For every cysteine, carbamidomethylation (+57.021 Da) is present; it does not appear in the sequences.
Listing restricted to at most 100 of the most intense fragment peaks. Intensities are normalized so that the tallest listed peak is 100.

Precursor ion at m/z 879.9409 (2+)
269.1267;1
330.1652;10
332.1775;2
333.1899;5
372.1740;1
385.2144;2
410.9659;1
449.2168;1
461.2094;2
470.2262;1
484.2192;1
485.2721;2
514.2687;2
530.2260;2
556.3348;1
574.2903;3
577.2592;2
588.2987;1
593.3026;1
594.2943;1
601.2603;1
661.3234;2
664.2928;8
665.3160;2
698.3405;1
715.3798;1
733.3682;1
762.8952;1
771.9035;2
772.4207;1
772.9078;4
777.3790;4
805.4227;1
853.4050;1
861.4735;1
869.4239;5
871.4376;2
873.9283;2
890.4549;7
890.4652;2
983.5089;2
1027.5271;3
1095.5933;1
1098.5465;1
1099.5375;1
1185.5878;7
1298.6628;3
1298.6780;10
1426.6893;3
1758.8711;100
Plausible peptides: {"TDLMLSAHLLSEDSAR": 0.99}
Modifications: none; Theoretical neutral mass: 1757.8618 Da; Explained intensity: 77%; Observed mass: 1757.867 Da; Order not fixed by the main ion series: T1-D2, E12-D13, S14-R16
Fragment annotation: {"y3 +SAR": 333.1899, "y5 +ED": 577.2592, "y6 +S": 664.2928, "y7 +L": 777.3790, "y8 +L": 890.4549, "y9 +H": 1027.5271, "y9^2": 514.2687, "y10 +A": 1098.5465, "y11 +S": 1185.5878, "y11^2": 593.3026, "y12 +L": 1298.6628, "y14^2 +LM": 771.9035, "b3 +TDL": 330.1652, "b4 +M": 461.2094, "b5 +L": 574.2903, "b6 +S": 661.3234, "b8 +AH": 869.4239, "b10 +LL": 1095.5933, "b13 +SED": 1426.6893, "y14-H2O^2": 762.8952, "precursor-NH3^2": 871.4376, "precursor": 1758.8711}

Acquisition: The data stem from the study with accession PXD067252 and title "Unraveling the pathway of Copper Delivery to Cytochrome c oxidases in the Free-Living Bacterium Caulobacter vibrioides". Sampled organism(s): Caulobacter vibrioides NA1000. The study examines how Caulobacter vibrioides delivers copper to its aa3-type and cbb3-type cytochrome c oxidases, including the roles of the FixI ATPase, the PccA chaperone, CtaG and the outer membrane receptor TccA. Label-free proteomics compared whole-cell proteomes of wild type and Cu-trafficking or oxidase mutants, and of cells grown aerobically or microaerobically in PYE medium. Sample details: strain: NA1000; material: whole cells. Digested with trypsin. Recorded on timsTOF Pro.